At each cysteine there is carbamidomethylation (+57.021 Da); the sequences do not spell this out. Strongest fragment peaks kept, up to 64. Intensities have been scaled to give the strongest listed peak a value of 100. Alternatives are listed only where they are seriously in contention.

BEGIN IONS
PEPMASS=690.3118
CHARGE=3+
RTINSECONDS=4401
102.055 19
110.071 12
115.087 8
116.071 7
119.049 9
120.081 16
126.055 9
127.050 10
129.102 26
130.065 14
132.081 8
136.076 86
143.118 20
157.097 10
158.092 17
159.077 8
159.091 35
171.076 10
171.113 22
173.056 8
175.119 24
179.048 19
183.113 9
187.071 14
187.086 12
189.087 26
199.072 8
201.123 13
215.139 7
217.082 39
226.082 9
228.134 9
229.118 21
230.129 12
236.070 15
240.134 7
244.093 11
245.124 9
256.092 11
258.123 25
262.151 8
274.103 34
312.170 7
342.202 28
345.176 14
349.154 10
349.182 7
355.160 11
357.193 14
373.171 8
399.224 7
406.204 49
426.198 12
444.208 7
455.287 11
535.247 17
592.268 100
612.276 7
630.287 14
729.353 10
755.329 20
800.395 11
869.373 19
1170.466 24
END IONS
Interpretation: SEGVAWVAVGDENYGEGSSR (high)
Formula: C87H129N25O34
Calculated monoisotopic mass: 2067.9134 Da
Precursor mass error: +0.1 ppm
Matched intensity: 76%
Bond coverage: 16 of 19
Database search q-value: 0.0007
Taxon: Brugia malayi
Residues the ladder does not order: S1-E2, G10-E12
Matched peaks: 102.055: immonium E, 129.102: internal GV-CO, 136.076: immonium Y, 143.118: internal VA-CO, 157.097: internal GV, 158.092: y1-NH3, 159.077: internal EG-CO, 159.091: immonium W, 171.113: internal VA, 173.056: internal GD, 175.119: y1, 187.071: internal EG, 189.087: a2, 199.072: b2-H2O, 217.082: b2, 226.082: internal EN-H2O, 228.134: internal GVA, 230.129: internal AW-CO, 244.093: internal EN, 245.124: y2-NH3, 256.092: b3-H2O, 258.123: internal AW, 262.151: y2, 274.103: b3, 345.176: a4, 349.182: y3, 355.160: b4-H2O, 357.193: internal VAW, 373.171: b4, 406.204: y4, 426.198: b5-H2O, 444.208: b5, 535.247: y5, 592.268: y6, 612.276: b6-H2O, 630.287: b6, 729.353: b7, 755.329: y7, 800.395: b8, 869.373: y8, 1170.466: y11

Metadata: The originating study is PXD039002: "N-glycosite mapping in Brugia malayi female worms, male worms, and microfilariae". The material is from Brugia malayi. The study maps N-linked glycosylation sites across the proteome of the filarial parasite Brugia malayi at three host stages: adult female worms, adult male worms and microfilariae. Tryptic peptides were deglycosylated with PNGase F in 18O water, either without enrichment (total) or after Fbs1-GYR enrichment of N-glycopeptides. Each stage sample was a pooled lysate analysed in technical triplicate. The sample: material: microfilariae; time: microfilariae; treatment: PNGase F deglycosylation in 18O water; extract: total tryptic peptides (no enrichment). The protein sample was treated with trypsin for digestion. The mass spectrometer used was Q Exactive, with HCD as the fragmentation method.